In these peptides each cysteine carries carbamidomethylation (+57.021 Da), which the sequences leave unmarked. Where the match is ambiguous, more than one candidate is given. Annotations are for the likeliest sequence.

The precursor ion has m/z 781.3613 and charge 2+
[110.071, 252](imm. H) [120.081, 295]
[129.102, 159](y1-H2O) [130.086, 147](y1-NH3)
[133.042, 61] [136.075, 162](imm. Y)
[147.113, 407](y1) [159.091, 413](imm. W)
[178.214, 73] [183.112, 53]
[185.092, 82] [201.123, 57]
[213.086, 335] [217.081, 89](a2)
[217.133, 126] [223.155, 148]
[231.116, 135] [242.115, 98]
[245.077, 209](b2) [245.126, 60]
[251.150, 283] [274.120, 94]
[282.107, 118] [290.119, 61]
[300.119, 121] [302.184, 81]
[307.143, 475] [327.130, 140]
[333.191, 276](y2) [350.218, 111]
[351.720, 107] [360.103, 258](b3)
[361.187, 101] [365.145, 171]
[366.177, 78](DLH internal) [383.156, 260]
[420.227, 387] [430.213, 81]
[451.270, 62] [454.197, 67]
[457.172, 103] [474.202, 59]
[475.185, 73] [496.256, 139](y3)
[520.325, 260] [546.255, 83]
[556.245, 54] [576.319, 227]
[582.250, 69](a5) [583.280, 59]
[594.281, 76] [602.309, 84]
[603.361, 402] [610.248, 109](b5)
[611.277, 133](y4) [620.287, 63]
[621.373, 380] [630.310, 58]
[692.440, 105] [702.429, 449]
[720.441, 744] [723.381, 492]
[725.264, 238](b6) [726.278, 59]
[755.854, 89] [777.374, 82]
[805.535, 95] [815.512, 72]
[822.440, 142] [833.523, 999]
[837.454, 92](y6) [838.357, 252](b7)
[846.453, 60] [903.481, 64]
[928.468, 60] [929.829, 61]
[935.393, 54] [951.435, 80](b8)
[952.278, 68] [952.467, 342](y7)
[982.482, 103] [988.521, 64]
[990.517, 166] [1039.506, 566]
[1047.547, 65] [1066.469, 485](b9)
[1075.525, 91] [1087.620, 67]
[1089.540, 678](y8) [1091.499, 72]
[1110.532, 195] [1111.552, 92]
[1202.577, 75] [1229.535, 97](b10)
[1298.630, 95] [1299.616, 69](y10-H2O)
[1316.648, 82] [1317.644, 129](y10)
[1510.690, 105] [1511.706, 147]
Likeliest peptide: DEDLHDILDYWK [very strong, 99%]
Modified residues: none
Formula: C71H100N16O24
Calculated mass: 1560.7096 Da
Precursor mass error: -1.0 ppm
Matched intensity: 31%
Bond coverage: 10 of 11

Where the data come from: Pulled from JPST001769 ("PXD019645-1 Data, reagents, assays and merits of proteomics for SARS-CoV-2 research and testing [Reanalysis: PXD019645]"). Cell line proteomes, likely fractionated for deep coverage and in part stable isotope labelled; LC-MS/MS on Orbitrap Fusion Lumos; reprocessed with MaxQuant. Peptides were generated by digestion with trypsin. Recorded on Orbitrap Fusion Lumos.